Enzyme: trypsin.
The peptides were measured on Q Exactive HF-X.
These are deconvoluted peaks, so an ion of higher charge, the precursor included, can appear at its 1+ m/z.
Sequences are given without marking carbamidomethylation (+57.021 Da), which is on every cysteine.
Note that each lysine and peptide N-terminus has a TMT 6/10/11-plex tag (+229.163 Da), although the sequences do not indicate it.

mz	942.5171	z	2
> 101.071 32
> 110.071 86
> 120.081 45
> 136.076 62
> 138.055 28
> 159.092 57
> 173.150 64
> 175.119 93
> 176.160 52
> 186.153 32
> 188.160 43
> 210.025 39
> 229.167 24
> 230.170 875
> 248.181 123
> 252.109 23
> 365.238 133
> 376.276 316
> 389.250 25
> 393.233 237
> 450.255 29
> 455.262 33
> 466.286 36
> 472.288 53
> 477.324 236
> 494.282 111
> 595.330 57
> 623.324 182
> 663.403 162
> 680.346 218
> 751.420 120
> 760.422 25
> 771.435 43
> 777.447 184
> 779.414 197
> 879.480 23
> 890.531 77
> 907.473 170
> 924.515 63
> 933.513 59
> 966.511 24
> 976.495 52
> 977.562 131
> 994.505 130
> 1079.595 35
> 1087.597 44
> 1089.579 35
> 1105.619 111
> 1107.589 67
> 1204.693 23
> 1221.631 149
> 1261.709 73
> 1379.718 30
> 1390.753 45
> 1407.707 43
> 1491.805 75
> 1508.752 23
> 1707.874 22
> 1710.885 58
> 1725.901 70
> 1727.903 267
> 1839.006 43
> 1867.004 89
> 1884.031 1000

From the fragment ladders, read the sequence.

Given a precursor m/z of 942.5171 and a charge of 2+, the neutral mass equals 1883.020 Da.

y ladder as read from the C-terminus, with water plus a proton (19.018) as the base:
y1 376.276: +357.258 = K(+229.16)
y2 477.324: +101.048 = T
y3 663.403: +186.079 = W
y4 777.447: +114.044 = N
y5 890.531: +113.084 = L/I
y6 977.562: +87.031 = S
y7 1105.619: +128.057 = Q
y8 1204.693: +99.074 = V
y9 1261.709: +57.016 = G
y10 1390.753: +129.044 = E
y11 1491.805: +101.052 = T
Delta (MH+ - last y): 392.22 = Y with the terminal +229.16

Start at 1.007 (a proton) and follow the b series from the N-terminus:
b1 393.233: +392.226 = Y with the terminal +229.16
b2 494.282: +101.049 = T
b3 623.324: +129.042 = E
b4 680.346: +57.022 = G
b5 779.414: +99.068 = V
b6 907.473: +128.059 = Q
b7 994.505: +87.032 = S
b8 1107.589: +113.084 = L/I
b9 1221.631: +114.042 = N
b10 1407.707: +186.076 = W
b11 1508.752: +101.045 = T
Going from the last b ion to the whole peptide (MH+ minus water): 357.26 = K(+229.16)

The spectrum is assigned to YTEGVQSLNWTK, calculated mass 1883.019 Da. Telling L from I takes more than these masses.

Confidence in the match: high, 99%
Assignments: 376.276 (y1); 477.324 (y2); 663.403 (y3); 777.447 (y4); 890.531 (y5); 977.562 (y6); 1105.619 (y7); 1204.693 (y8); 1261.709 (y9); 1390.753 (y10); 1491.805 (y11); 393.233 (b1); 494.282 (b2); 623.324 (b3); 680.346 (b4); 779.414 (b5); 907.473 (b6); 994.505 (b7); 1107.589 (b8); 1221.631 (b9); 1407.707 (b10); 1508.752 (b11); 760.422 (y4-NH3); 976.495 (b7-H2O); 1089.579 (b8-H2O); 365.238 (a1); 466.286 (a2); 595.330 (a3); 751.420 (a5); 879.480 (a6); 966.511 (a7); 1079.595 (a8); 1379.718 (a10); 933.513 (precursor-H2O 2+); 1884.031 (precursor); 101.071 (imm Q); 136.076 (imm Y); 159.092 (imm W); 230.170 (intact tag)